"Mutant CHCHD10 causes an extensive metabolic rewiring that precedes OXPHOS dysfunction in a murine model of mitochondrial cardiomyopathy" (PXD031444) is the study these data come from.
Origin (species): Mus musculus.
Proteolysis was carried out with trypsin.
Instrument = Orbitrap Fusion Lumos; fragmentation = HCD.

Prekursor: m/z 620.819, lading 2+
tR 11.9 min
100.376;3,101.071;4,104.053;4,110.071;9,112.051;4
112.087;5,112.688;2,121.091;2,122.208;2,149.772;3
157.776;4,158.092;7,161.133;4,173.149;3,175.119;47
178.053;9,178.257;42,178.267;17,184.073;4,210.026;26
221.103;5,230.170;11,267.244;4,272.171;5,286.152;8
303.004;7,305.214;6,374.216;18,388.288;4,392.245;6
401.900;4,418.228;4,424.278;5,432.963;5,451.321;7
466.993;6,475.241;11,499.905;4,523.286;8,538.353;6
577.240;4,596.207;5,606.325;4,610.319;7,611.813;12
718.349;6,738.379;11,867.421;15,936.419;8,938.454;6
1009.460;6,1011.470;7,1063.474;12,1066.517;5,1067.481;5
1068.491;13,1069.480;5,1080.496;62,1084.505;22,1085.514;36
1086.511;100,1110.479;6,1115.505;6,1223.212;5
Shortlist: {"[+304.2071]-SMSQEAQR": 0.99}
Theoretical neutral mass: 1239.6202 Da | Intensity explained: 25% | Backbone bonds with an ion: 7 of 7 | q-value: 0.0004 | Precursor neutral mass: 1239.623 Da
Peak assignments: 101.071 -> imm Q, 104.053 -> imm M, 112.087 -> imm R-NH3, 158.092 -> y1-NH3, 175.119 -> y1, 286.152 -> y2-NH3, 305.214 -> intact tag, 374.216 -> y3, 392.245 -> b1, 523.286 -> b2, 610.319 -> b3, 611.813 -> precursor-H2O++, 718.349 -> y6, 738.379 -> b4, 867.421 -> b5, 938.454 -> b6, 1066.517 -> b7